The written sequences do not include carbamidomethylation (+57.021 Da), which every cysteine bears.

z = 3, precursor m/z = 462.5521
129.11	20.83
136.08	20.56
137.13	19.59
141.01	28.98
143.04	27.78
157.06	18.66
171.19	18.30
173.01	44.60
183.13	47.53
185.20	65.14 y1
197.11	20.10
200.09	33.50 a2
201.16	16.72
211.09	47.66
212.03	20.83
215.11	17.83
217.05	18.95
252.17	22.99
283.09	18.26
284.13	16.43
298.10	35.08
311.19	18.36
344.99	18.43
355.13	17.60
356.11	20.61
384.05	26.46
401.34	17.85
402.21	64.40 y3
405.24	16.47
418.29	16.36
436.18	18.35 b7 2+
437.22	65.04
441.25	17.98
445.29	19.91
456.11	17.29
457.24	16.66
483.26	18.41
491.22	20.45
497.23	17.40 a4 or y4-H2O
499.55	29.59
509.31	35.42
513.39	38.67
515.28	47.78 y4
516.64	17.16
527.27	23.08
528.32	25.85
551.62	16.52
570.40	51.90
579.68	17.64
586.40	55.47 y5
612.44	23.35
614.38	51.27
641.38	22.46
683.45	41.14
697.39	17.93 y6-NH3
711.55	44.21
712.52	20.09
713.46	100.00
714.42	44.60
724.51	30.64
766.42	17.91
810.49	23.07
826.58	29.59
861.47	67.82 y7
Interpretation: NLCHFQALGCR[+10.0083] (confident)
Modifications: a heavy SILAC label on R11; Molecular formula: C51[13C]6H90N16[15N]4O16S2; Bond coverage: 5 of 10; Source protein: Pyrroline-5-carboxylate reductase 3 (PYCR3, Q53H96); Residues: 47-57; Species: Homo sapiens; Residues the ladder does not order: N1-H4, F5-Q6, G9-C10

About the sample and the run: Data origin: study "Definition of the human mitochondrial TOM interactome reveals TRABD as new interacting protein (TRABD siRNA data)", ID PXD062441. The sample material stems from Homo sapiens. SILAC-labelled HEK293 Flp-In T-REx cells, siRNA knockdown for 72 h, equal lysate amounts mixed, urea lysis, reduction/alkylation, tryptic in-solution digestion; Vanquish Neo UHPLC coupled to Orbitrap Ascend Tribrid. The sample was digested using trypsin. Instrument = Orbitrap Ascend; fragmentation = HCD. Fragment masses are of low resolution, good to about 0.5 m/z.